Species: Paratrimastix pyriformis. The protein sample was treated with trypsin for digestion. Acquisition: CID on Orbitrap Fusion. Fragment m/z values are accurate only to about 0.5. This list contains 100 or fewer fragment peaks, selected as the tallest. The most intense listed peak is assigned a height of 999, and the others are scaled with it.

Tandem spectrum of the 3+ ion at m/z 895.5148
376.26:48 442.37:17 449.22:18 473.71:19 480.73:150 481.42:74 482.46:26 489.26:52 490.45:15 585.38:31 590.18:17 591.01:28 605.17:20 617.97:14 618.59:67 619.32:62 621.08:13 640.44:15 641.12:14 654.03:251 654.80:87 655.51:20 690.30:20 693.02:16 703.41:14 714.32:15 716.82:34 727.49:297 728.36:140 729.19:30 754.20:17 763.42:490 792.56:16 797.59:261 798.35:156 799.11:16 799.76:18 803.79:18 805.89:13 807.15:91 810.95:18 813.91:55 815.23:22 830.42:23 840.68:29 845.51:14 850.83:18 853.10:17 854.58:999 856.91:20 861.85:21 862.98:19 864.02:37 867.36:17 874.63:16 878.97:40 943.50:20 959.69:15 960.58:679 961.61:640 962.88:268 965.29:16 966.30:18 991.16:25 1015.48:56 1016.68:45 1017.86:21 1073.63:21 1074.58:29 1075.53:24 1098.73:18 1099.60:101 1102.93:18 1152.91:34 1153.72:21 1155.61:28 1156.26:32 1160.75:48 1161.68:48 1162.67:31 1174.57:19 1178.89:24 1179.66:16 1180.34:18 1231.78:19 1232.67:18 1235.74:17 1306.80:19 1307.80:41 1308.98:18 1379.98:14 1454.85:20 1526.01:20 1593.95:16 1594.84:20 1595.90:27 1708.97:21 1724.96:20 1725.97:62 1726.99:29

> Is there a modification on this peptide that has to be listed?
Yes: a TMT 6/10/11-plex tag on the N-terminus, oxidation on M17 and a TMT 6/10/11-plex tag on K21.

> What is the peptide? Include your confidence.
(+229.16)-VLFLQGGAYGAFASIPM(+15.99)NLLK(+229.16)
Reliability: 0.99

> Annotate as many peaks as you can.
y6	960.58
b13 2+	763.42
b12 2+	727.49
b14-H2O 2+	797.59
b11 2+	654.03
y6 2+	480.73
b10 2+	618.59
b8	1015.48
y2	489.26
y1	376.26
y3-NH3	585.38
b5	830.42
y7	1073.63
y6-NH3	943.50
y2 isotope	490.45

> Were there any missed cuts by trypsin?
Count: 0.

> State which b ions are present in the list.
b5, b8, b10, b11, b12 and b13.

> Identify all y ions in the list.
y1, y2, y6 and y7.

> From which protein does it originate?
Phosphoserine aminotransferase (PAPYR_1542, A0ABQ8URU9), residues 73 to 93.